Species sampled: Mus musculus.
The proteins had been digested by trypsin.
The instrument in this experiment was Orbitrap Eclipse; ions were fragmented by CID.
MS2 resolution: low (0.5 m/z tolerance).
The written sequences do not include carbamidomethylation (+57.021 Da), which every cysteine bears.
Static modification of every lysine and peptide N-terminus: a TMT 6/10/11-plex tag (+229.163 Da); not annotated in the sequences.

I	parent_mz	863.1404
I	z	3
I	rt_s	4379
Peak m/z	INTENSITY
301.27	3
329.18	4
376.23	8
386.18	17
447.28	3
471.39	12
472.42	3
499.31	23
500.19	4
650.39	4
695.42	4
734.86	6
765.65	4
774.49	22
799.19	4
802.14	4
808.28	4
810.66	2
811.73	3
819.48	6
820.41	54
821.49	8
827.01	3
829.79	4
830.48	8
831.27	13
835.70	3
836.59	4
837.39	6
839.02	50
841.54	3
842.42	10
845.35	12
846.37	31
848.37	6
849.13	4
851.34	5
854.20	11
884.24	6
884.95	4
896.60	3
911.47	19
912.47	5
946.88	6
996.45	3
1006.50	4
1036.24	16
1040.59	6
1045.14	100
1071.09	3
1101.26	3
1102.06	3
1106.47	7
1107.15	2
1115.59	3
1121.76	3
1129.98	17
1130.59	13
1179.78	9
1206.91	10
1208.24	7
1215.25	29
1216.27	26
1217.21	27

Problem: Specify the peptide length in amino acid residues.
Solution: 21 residues in total.

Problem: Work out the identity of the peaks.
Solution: y1 +K (376.23); y2 +A (447.28); y6 (820.41); y8 +GE (1006.50); y13^2 (774.49); y14^2 +E (839.02); y15^2 +D (896.60); y16^2 +T (946.88); y17^2 +V (996.45); y18^2 +P (1045.14); y20^2 +GI (1129.98); b1 +V (329.18); b2 +G (386.18); b3 +I (499.31); b5 +PV (695.42); b7 +TD (911.47); b8 +E (1040.59); b19^2 (1071.09); b20^2 +A (1106.47); a1 (301.27); a3 (471.39); b3 M+1 (500.19); y6 M+1 (821.49); b7 M+1 (912.47)

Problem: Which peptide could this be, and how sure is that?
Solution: VGIPVTDENGTRLGESTNAAK - 99%

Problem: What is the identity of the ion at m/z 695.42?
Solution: m/z 695.42 is labelled b5, which refers to the first 5 residues (VGIPV), charge 1+.

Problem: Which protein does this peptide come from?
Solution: Sideroflexin-1 (Sfxn1, Q99JR1), residues 203 to 223.

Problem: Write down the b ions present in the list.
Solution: b1, b2, b3, b5, b7, b8, b19 and b20.

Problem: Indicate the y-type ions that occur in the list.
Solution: y1, y2, y6, y8, y13, y14, y15, y16, y17, y18 and y20.